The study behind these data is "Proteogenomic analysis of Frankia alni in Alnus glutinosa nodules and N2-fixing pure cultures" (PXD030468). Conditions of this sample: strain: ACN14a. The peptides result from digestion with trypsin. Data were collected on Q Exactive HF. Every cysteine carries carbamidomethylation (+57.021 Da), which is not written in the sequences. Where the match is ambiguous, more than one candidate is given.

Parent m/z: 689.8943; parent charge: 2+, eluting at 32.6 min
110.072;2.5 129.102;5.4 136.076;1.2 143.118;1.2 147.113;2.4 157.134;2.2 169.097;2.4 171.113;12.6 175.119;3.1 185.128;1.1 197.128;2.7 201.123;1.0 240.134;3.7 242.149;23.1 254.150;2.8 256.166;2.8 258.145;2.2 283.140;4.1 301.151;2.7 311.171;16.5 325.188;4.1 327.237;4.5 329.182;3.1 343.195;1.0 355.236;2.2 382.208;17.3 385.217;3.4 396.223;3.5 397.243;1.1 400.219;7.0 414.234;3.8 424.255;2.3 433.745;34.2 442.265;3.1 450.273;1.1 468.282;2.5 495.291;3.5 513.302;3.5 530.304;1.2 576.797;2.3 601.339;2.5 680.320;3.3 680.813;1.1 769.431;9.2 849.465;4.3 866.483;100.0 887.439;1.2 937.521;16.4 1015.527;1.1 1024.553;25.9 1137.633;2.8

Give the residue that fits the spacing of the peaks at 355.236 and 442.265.
The gap amounts to 87.029; the matching residue is serine (S) at residue mass 87.032.

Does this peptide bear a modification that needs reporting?
Nope.

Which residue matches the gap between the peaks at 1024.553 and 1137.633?
The gap equals 113.080 and corresponds to leucine or isoleucine (L/I), which has a residue mass of 113.084.

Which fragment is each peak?
175.119,y1
530.304,y5
601.339,y6
769.431,y8
385.217,y8^2+
866.483,y9
433.745,y9^2+
937.521,y10
1024.553,y11
1137.633,y12
171.113,b2
242.149,b3
355.236,b4
442.265,b5
513.302,b6
849.465,y9-NH3
424.255,b5-H2O
495.291,b6-H2O
143.118,a2
327.237,a4
157.134,int AL-CO
169.097,int AP
185.128,int AL
201.123,int LS
240.134,int PAA
256.166,int AAL
343.195,int AALS
396.223,int PAAGV

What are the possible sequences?
VAALSAPPAAGVQAR (confidence 0.99)